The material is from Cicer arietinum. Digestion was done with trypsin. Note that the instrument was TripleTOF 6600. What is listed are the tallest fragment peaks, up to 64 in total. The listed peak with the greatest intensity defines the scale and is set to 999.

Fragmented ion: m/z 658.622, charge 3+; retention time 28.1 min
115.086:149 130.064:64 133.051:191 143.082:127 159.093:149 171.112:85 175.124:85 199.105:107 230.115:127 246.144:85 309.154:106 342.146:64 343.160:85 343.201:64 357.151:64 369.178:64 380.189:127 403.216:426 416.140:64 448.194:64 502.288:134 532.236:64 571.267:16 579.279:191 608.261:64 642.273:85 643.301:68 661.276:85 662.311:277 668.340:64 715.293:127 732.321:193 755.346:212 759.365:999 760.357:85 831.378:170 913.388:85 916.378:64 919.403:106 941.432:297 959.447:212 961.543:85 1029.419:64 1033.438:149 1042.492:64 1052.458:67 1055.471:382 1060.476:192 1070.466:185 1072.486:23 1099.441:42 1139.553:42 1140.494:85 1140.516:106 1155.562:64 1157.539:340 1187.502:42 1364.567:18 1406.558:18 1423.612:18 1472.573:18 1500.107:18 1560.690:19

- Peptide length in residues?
  The peptide has 17 residues.

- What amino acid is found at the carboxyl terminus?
  Residue: arginine (R).

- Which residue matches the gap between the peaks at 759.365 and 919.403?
  Spacing 160.038 -> cysteine (C) with carbamidomethylation, residue mass 160.031.

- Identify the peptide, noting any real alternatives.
  AAEAAHGFWNC(cam)PC(cam)VPMR
Probability: 99%

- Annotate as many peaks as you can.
  a2 = 115.086; b2 = 143.082; immonium W = 159.093; b4 = 343.160; b8-H2O++ = 369.178; y6++ = 380.189; y3 = 403.216; y4 = 502.288; b11++ = 608.261; y5 = 662.311; b8 = 755.346; y6 = 759.365; y15++ = 916.378; y7 = 919.403; b9 = 941.432; y8 = 1033.438; b10 = 1055.471; y11-NH3 = 1406.558; y11 = 1423.612; b13 = 1472.573; y12 = 1560.690